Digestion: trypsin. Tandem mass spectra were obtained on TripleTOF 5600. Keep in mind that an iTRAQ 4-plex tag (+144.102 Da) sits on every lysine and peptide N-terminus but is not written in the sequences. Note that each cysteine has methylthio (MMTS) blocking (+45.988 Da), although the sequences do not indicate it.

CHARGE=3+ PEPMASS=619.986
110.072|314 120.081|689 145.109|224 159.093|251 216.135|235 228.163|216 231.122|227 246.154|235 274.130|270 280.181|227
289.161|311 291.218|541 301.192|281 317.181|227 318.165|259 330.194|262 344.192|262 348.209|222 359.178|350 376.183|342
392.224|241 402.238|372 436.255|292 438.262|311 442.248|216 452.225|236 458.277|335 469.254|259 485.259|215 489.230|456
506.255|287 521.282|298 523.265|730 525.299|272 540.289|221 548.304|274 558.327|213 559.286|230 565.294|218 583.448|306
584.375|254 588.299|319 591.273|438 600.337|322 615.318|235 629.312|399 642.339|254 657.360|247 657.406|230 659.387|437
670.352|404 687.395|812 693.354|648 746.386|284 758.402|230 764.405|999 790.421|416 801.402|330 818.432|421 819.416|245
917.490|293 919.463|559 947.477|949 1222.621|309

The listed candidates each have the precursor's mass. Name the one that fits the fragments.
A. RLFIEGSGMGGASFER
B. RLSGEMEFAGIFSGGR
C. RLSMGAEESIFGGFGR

B

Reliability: very strong
Ions assigned:
- y8, 764.41
- b7, 947.48
- b5, 687.40
- y5, 523.27
- Imm-F, 120.08
- y7, 693.35
- b6, 818.43
- b5-NH3, 670.35
- b6-NH3, 801.40
- y3, 289.16
- b10, 1222.62
- y8-H2O, 746.39
- b5++, 344.19
- whole tag, 145.11